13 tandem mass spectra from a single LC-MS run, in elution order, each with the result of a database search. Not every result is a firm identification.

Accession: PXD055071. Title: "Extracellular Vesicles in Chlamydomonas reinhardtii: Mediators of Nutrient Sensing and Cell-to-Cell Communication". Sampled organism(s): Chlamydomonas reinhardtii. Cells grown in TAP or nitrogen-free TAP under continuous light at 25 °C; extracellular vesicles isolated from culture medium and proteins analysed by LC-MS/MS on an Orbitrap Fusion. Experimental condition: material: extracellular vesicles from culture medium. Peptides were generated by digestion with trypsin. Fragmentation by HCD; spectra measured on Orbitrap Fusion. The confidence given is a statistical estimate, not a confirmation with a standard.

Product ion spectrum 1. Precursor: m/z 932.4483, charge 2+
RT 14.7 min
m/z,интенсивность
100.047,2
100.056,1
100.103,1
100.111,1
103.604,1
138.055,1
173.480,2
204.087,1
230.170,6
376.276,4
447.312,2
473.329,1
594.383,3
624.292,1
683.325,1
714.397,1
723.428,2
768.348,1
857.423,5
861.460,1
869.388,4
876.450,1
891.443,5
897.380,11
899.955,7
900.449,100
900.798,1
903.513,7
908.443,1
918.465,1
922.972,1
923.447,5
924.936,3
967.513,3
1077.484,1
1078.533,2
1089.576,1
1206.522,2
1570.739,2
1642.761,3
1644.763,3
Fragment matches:
900.449 precursor-CH4SO++
897.380 b_7
903.513 y_6-CH4SO
230.170 tag ion
923.447 precursor-H2O++
869.388 a_7
376.276 y_1
967.513 y_6
594.383 y_3
447.312 y_2
1078.533 y_7-H2O
1206.522 b_10-CH4SO
723.428 y_4
624.292 b_4
1089.576 y_8-CH4SO
768.348 b_6
Likeliest peptide: [TMT6plex]-SGSM[Dioxidation]SGEPM[Oxidation]EFAK[TMT6plex]
Estimated confidence: 85%
Modified residues: a TMT 6/10/11-plex tag on the N-terminus, dioxidation on M4, oxidation on M9 and a TMT 6/10/11-plex tag on K13
Explained intensity: 75%
Backbone bonds with an ion: 7 of 12
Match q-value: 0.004

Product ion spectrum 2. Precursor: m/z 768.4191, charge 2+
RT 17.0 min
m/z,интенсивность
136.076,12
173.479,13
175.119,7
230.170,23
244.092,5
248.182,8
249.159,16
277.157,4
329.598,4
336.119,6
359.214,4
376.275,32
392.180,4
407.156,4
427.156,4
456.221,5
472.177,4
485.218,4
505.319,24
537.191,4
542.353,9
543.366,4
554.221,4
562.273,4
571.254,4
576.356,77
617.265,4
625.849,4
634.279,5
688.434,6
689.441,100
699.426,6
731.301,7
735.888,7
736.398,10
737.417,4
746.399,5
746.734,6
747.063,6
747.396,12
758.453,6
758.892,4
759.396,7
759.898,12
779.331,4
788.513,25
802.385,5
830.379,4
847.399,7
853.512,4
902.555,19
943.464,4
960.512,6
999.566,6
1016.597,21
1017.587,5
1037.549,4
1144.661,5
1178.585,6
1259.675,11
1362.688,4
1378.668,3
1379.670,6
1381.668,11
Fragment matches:
689.441 y_4
576.356 y_3
376.275 y_1
788.513 y_5
505.319 y_2
230.170 tag ion
1016.597 y_7
902.555 y_6
249.159 a_2
136.076 immonium Y
759.898 precursor-NH3++
1259.675 y_10
731.301 b_7-NH3
847.399 b_8
336.119 int. YDG
999.566 y_7-NH3
1144.661 y_9
634.279 b_6
244.092 int. DGA
407.156 int. YDGA
830.379 b_8-NH3
277.157 b_2
943.464 b_9-NH3
617.265 b_6-NH3
392.180 b_3
Likeliest peptide: LYDGANNVIAEK[TMT6plex]
Estimated confidence: 99%
Modified residues: a TMT 6/10/11-plex tag on K12
Explained intensity: 66%
Backbone bonds with an ion: 9 of 11
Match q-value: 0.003

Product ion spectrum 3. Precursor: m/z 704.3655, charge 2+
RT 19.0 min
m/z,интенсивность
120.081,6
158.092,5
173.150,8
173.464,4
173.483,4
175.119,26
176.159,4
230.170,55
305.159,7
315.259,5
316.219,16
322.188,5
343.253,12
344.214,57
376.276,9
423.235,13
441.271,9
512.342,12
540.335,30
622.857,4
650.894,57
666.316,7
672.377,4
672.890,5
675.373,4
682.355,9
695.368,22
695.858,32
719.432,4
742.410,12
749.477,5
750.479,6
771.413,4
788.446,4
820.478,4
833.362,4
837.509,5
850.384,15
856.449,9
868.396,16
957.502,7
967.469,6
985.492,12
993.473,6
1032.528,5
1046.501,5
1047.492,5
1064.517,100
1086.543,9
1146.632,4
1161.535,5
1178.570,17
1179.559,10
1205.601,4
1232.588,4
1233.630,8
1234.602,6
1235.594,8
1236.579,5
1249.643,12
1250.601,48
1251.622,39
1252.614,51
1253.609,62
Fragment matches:
1064.517 y_8
344.214 b_1
230.170 tag ion
695.858 precursor-NH3++
540.335 b_3
175.119 y_1
316.219 a_1
868.396 y_6
850.384 y_6-H2O
423.235 y_3
512.342 a_3
985.492 b_6
742.410 b_4
1086.543 b_7
856.449 b_5
441.271 b_2
666.316 y_5
305.159 y_2-NH3
957.502 a_6
120.081 immonium F
967.469 y_7
1047.492 y_8-NH3
1046.501 y_8-H2O
158.092 y_1-NH3
322.188 y_2
Likeliest peptide: [TMT6plex]-NPVW[Oxidation]NETFR
Estimated confidence: 90%
Modified residues: a TMT 6/10/11-plex tag on the N-terminus and oxidation on W4
Explained intensity: 50%
Backbone bonds with an ion: 8 of 8
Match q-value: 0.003

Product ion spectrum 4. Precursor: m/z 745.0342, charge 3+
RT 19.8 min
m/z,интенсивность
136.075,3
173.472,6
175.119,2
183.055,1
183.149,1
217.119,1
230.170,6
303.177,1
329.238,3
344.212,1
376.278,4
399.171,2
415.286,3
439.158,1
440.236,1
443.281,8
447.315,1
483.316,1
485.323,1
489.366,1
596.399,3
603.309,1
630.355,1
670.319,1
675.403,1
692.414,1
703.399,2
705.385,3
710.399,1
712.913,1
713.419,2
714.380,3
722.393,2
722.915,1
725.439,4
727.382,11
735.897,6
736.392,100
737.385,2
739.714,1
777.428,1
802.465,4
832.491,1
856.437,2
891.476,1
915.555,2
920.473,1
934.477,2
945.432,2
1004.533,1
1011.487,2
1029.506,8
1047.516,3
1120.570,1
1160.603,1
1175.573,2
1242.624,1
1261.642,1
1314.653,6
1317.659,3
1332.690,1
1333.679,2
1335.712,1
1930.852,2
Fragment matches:
230.170 tag ion
725.439 b_5
329.238 b_1
136.075 immonium Y
596.399 b_4
945.432 y_7
175.119 y_1
1175.573 b_9
440.236 y_3
483.316 b_3
603.309 y_4
303.177 y_2
Likeliest peptide: [TMT6plex]-VPGIEYDN[Deamidated]GLNNNYHQR
Estimated confidence: 80%

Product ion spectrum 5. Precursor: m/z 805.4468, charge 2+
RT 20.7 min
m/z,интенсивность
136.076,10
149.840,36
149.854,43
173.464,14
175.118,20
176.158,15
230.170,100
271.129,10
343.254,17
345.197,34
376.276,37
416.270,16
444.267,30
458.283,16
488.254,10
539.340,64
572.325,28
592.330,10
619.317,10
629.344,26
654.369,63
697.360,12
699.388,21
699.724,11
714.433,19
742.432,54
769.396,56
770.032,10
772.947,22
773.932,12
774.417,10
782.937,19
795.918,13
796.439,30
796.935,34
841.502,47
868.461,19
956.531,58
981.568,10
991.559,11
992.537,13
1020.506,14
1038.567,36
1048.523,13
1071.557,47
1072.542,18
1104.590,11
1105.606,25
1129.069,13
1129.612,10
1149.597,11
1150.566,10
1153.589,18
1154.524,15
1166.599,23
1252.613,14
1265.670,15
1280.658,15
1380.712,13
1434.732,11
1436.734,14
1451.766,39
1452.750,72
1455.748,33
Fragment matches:
230.170 tag ion
539.340 y_2
654.369 y_3
956.531 b_7
769.396 y_4
742.432 b_5
1071.557 b_8
841.502 b_6
376.276 y_1
1038.567 y_7
796.935 precursor-NH3++
345.197 b_1
796.439 precursor-H2O++
444.267 b_2
572.325 b_3
629.344 b_4
714.433 a_5
868.461 y_5
416.270 a_2
1149.597 y_8-NH3
136.076 immonium Y
Likeliest peptide: [TMT6plex]-DVQGLVN[Deamidated]DYK[TMT6plex]
Estimated confidence: 99%
Modified residues: a TMT 6/10/11-plex tag on the N-terminus, deamidation on N7 and a TMT 6/10/11-plex tag on K10
Explained intensity: 52%
Backbone bonds with an ion: 9 of 9
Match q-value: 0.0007

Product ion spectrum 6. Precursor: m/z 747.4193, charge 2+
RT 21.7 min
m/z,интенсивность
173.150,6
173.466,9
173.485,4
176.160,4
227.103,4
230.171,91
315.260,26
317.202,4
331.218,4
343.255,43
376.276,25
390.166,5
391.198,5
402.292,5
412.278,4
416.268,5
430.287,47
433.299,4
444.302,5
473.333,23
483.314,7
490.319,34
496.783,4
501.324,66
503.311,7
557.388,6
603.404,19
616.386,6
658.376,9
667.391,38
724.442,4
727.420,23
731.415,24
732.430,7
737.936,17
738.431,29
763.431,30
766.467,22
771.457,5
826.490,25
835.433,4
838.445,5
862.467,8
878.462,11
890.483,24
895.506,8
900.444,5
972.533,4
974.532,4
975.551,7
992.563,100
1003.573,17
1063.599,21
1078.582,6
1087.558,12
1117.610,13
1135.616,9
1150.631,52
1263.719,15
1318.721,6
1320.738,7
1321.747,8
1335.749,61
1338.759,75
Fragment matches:
230.171 tag ion
763.431 y_5
376.276 y_1
731.415 b_5
878.462 y_6
503.311 b_3
616.386 b_4
1078.582 y_8
416.268 b_2
317.202 b_1
974.532 b_7
433.299 y_2
Likeliest peptide: [TMT6plex]-SVSLN[Deamidated]GWSGK[TMT6plex]
Estimated confidence: 75%

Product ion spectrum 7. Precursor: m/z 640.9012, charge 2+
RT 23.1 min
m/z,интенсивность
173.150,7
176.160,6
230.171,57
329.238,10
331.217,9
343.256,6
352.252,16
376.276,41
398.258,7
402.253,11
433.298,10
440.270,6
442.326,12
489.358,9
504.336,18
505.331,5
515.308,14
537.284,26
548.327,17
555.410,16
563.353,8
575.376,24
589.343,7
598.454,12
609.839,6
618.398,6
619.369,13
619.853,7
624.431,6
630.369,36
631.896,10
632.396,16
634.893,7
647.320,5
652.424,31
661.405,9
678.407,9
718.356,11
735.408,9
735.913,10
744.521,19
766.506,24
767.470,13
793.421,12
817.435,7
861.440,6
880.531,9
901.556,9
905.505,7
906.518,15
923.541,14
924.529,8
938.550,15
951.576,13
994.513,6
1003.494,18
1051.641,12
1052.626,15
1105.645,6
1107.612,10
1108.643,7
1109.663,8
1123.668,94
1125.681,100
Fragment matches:
230.171 tag ion
376.276 y_1
537.284 b_3
744.521 y_5
632.396 precursor-NH3++
938.550 y_7
631.896 precursor-H2O++
343.256 b_1
Likeliest peptide: [TMT6plex]-LGDVVVAK[TMT6plex], carrying a sodium ion in place of a proton (+21.982 Da) at an undetermined site
Estimated confidence: 35%

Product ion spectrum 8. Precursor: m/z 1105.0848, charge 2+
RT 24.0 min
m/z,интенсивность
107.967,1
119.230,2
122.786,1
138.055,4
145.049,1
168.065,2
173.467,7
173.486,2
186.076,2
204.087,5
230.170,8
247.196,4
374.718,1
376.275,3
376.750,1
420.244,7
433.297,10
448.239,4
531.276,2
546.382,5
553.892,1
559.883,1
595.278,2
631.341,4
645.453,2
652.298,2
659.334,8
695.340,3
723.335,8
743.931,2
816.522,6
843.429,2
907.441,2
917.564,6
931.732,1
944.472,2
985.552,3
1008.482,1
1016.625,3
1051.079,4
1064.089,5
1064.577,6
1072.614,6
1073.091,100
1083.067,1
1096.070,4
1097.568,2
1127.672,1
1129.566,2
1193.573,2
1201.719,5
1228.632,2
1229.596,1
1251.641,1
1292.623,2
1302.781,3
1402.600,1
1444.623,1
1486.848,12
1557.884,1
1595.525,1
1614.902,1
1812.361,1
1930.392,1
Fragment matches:
1073.091 precursor-CH4SO++
1486.848 y_13
433.297 y_2
659.334 b_4-CH4SO
230.170 tag ion
723.335 b_4
420.244 a_1
917.564 y_7
816.522 y_6
1201.719 y_10
546.382 y_3
448.239 b_1
1096.070 precursor-H2O++
376.275 y_1
1302.781 y_11
1016.625 y_8
695.340 a_4
1292.623 b_10
645.453 y_4
652.298 b_3
743.931 y_13++
944.472 b_7-CH4SO
531.276 b_2-CH4SO
595.278 b_2
1127.672 y_9-NH3
1614.902 y_15
1557.884 y_14
1008.482 b_7
Likeliest peptide: [TMT6plex]-W[Dioxidation]M[Oxidation]GAPSTGQVTGNVLGK[TMT6plex]
Estimated confidence: 90%
Modified residues: a TMT 6/10/11-plex tag on the N-terminus, dioxidation on W1, oxidation on M2 and a TMT 6/10/11-plex tag on K17
Explained intensity: 70%
Backbone bonds with an ion: 13 of 16
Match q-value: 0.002

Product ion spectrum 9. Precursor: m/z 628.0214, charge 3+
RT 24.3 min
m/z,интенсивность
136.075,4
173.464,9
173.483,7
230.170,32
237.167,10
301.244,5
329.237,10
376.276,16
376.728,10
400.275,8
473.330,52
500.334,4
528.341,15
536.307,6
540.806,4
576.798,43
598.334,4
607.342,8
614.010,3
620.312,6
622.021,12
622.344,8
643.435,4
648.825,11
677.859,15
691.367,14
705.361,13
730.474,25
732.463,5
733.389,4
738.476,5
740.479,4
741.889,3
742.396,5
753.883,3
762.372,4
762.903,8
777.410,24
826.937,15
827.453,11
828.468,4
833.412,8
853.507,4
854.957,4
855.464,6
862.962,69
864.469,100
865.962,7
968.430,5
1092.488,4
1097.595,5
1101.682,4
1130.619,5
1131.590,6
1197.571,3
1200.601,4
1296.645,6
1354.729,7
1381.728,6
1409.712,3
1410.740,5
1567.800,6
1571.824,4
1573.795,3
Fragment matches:
473.330 y_2
230.170 tag ion
730.474 y_5
777.410 y_13++
376.276 y_1
528.341 b_3
677.859 y_11++
622.021 precursor-H2O+++
237.167 y_2++
329.237 b_1
400.275 b_2
622.344 precursor-NH3+++
1354.729 y_11
1296.645 b_11
1381.728 a_12
301.244 a_1
738.476 b_5
742.396 y_12++ isotope
643.435 y_4
136.075 immonium Y
733.389 y_12-NH3++
500.334 a_3
741.889 y_12++
1409.712 b_12
Likeliest peptide: [TMT6plex]-VAQPLGGYDSGLPK[TMT6plex], carrying a sodium ion in place of a proton (+21.982 Da) at an undetermined site
Estimated confidence: 90%

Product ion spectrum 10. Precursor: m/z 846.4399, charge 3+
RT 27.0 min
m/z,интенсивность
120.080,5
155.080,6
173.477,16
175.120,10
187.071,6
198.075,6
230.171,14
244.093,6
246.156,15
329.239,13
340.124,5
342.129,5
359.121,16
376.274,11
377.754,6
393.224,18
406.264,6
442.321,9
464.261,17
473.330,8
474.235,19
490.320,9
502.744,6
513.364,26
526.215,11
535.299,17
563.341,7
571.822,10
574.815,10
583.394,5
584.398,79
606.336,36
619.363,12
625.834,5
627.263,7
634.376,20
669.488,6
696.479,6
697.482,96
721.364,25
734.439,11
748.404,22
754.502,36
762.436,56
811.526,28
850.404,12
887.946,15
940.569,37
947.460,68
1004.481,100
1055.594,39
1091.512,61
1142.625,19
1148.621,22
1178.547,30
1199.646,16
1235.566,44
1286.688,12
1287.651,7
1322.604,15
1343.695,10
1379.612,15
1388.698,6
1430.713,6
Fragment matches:
762.436 b_5
748.404 y_4
1148.621 y_8
634.376 b_4
887.946 y_14++
230.171 tag ion
329.239 b_1
619.363 y_3
734.439 a_5
376.274 y_1
574.815 y_8++
490.320 y_2
563.341 b_3
1287.651 b_10
1388.698 b_11
120.080 immonium F
Likeliest peptide: [TMT6plex]-VSFAQPPDTDTPGFVEENK[TMT6plex] at M+1
Estimated confidence: 99%
Modified residues: a TMT 6/10/11-plex tag on the N-terminus and a TMT 6/10/11-plex tag on K19
Explained intensity: 18%
Backbone bonds with an ion: 10 of 18
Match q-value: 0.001

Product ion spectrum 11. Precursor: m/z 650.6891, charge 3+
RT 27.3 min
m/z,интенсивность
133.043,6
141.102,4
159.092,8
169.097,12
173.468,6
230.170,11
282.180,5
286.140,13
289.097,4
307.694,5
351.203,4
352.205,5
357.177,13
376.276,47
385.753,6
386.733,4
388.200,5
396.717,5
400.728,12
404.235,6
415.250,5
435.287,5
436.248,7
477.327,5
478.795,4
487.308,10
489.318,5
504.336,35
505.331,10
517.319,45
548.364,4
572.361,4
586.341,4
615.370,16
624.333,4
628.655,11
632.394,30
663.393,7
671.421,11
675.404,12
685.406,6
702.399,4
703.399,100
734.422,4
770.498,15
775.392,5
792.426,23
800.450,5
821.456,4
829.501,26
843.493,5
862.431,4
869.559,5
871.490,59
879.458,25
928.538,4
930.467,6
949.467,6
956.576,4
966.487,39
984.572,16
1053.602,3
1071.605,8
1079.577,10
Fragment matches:
703.399 b_4
871.490 b_6
376.276 y_1
517.319 b_3
966.487 y_6
504.336 y_2
632.394 y_3
879.458 y_5
792.426 y_4
984.572 b_7
615.370 y_3-NH3
675.404 a_4
169.097 int. PA
230.170 tag ion
487.308 y_2-NH3
1079.577 y_7
159.092 immonium W
1071.605 b_8
133.043 immonium C(cam)
949.467 y_6-NH3
404.235 b_2
396.717 y_4++
388.200 y_4-NH3++
843.493 a_6
282.180 int. PAL
775.392 y_4-NH3
800.450 b_5
141.102 int. PA-CO
289.097 int. C[Carbamidomethyl]Q
862.431 y_5-NH3
624.333 y_9++
956.576 a_7
1053.602 b_8-H2O
Likeliest peptide: [TMT6plex]-SSLWPALSSC[Carbamidomethyl]QQK[TMT6plex]
Estimated confidence: 99%
Modified residues: a TMT 6/10/11-plex tag on the N-terminus, carbamidomethylation on C10 and a TMT 6/10/11-plex tag on K13
Explained intensity: 72%
Backbone bonds with an ion: 11 of 12
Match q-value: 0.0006

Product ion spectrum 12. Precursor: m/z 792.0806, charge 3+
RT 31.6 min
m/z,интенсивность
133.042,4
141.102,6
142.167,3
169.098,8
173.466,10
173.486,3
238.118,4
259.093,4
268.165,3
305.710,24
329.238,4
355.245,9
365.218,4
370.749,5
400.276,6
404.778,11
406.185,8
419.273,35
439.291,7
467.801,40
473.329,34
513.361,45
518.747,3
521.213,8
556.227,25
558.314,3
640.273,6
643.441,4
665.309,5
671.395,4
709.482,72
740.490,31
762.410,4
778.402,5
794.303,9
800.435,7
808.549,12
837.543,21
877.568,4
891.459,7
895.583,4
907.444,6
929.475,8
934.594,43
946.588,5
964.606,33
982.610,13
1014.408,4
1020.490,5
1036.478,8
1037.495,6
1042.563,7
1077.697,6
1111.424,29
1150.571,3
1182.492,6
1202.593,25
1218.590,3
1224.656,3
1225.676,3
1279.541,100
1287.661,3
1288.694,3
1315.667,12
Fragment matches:
1279.541 y_11
709.482 b_5
513.361 b_3
964.606 b_8-H2O
556.227 y_9++
982.610 b_8
808.549 b_6
521.213 y_4
169.098 int. PA
406.185 y_3
141.102 int. PA-CO
400.276 b_2
1077.697 b_9-H2O
640.273 y_11++
1182.492 y_10
133.042 immonium C(cam)
895.583 b_7
877.568 b_7-H2O
329.238 b_1
Likeliest peptide: [TMT6plex]-VALPVVSSIPAPYSAD[Carbamidomethyl]DC[Carbamidomethyl]AR
Estimated confidence: 55%

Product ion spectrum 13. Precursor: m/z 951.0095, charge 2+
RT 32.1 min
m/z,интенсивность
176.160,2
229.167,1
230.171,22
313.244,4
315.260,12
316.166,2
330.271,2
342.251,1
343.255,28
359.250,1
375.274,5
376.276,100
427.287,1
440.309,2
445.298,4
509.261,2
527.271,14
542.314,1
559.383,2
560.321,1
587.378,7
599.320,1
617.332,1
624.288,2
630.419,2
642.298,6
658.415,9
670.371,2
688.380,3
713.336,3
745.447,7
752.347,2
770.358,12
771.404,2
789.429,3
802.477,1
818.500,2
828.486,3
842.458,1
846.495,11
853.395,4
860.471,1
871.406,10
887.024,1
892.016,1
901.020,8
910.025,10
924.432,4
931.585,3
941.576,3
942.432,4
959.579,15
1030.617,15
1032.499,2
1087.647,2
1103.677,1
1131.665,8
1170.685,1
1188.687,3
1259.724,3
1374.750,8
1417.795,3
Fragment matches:
376.276 y_1
343.255 b_1
230.171 tag ion
1030.617 b_8
959.579 b_7
527.271 y_2
315.260 a_1
770.358 y_5
846.495 b_6
871.406 y_6
658.415 b_4
1131.665 b_9
1374.750 b_12
745.447 b_5
587.378 b_3
642.298 y_3
924.432 y_7-H2O
853.395 y_6-H2O
941.576 b_7-H2O
713.336 y_4
828.486 b_6-H2O
931.585 a_7
1259.724 b_11
1188.687 b_10
752.347 y_5-H2O
509.261 y_2-H2O
630.419 a_4
316.166 int. PFA
624.288 y_3-H2O
818.500 a_6
440.309 b_2
559.383 a_3
617.332 int. PFASTL
1170.685 b_10-H2O
1103.677 a_9
359.250 y_1-NH3
Likeliest peptide: [TMT6plex]-LPFASTLATGADC[Trioxidation]K[TMT6plex]
Estimated confidence: 90%
Modified residues: a TMT 6/10/11-plex tag on the N-terminus, trioxidation on C13 and a TMT 6/10/11-plex tag on K14
Explained intensity: 83%
Backbone bonds with an ion: 13 of 13
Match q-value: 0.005